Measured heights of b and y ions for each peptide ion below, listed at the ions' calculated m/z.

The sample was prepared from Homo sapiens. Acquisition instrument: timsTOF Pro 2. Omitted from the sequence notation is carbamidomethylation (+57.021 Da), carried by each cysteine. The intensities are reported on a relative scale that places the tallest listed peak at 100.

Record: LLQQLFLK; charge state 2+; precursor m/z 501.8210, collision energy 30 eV
227.175,61(b(2))  260.197,66(y(2))  407.265,81(y(3))  520.349,95(y(4))  596.377,17(b(5))
648.408,100(y(5))  776.466,41(y(6))

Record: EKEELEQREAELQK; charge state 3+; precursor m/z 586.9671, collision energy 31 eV
387.187,34(b(3))  388.255,94(y(3))  501.272,34(y(8)^2)  565.794,67(y(9)^2)  586.283,30(b(9)^2)
588.335,63(y(5))  621.802,53(b(10)^2)  622.336,57(y(10)^2)  686.323,43(b(11)^2)  686.857,100(y(11)^2)
717.378,68(y(6))  742.865,63(b(12)^2)  751.378,14(y(12)^2)  758.357,43(b(6))  815.426,54(y(13)^2)
1001.537,47(y(8))

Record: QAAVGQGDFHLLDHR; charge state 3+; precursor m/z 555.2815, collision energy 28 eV
312.178,77(y(2))  395.720,100(y(6)^2)  427.205,34(y(3))  469.254,61(y(7)^2)  540.289,29(y(4))
555.278,52(y(9)^2)  555.289,29(b(6))  619.320,15(b(12)^2)  647.818,38(y(11)^2)  653.373,73(y(5))
697.352,28(y(12)^2)  727.337,33(b(8))  732.871,29(y(13)^2)  768.389,60(y(14)^2)  790.432,29(y(6))
937.500,63(y(7))  1109.549,30(y(9))  1294.629,27(y(11))

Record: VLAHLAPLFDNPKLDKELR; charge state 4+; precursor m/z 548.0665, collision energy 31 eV
417.246,16(y(3))  499.803,59(y(8)^2)  534.340,31(b(5))  539.308,71(b(10)^2)  545.341,34(y(4))
556.825,51(y(9)^2)  605.377,60(b(6))  614.338,79(y(10)^2)  660.367,22(y(5))  773.452,100(y(6))
998.599,35(y(8))

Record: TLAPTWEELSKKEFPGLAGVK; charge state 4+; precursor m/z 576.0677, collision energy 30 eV
641.398,43(y(7))  788.466,63(y(8))  799.398,82(b(7))  816.454,53(y(15)^2)  909.493,100(y(16)^2)